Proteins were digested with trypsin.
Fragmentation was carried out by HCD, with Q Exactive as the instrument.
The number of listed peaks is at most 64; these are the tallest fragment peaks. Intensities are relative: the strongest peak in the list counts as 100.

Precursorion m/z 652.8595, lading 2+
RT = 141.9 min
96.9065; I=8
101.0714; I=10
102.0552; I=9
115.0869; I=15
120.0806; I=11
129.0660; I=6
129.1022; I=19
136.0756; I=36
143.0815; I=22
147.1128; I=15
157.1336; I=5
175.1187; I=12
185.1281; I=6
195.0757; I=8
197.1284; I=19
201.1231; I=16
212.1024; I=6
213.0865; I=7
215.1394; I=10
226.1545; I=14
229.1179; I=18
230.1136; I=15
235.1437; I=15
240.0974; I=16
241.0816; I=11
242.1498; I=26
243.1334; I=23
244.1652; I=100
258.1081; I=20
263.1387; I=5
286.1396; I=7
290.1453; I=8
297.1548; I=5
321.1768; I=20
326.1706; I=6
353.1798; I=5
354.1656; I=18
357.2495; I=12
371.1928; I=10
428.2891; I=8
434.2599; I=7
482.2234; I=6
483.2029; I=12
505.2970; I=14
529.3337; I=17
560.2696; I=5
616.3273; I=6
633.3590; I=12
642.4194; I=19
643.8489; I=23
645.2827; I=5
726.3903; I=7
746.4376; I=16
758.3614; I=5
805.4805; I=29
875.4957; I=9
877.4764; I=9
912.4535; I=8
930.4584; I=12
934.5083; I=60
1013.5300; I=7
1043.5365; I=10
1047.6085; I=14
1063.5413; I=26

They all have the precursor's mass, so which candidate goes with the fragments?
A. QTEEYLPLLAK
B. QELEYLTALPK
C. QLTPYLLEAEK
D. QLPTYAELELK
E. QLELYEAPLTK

Answer B: QELEYLTALPK.

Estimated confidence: almost certain, 99%
Ions assigned: 244.1652: y2 | 136.0756: Y immonium | 805.4805: y7 | 643.8489: parent-18^2+ | 243.1334: int(EL) | 258.1081: b2 | 197.1284: int(LT-18) | 642.4194: y6 | 129.1022: y1-18 | 354.1656: b3-17 | 529.3337: y5 | 240.0974: b2-18 | 147.1128: y1 | 230.1136: a2 | 226.1545: y2-18 | 1047.6085: y9 | 357.2495: y3 | 930.4584: b8-18 | 241.0816: b2-17 | 1043.5365: b9-18 | 215.1394: int(LT) | 101.0714: a1 | 371.1928: b3 | 102.0552: E immonium | 428.2891: y4 | 185.1281: int(AL) | 482.2234: b4-18 | 353.1798: b3-18 | 157.1336: int(AL-28) | 645.2827: b5-18
Probably co-isolated: AAVEGMLQALSSK (2+, m/z 652.85): 143.0815: b2 | 242.1498: b3 | 321.1768: y3 | 434.2599: y4 | 505.2970: y5 | 633.3590: y6 | 746.4376: y7 | 877.4764: y8 | 934.5083: y9 | 1063.5413: y10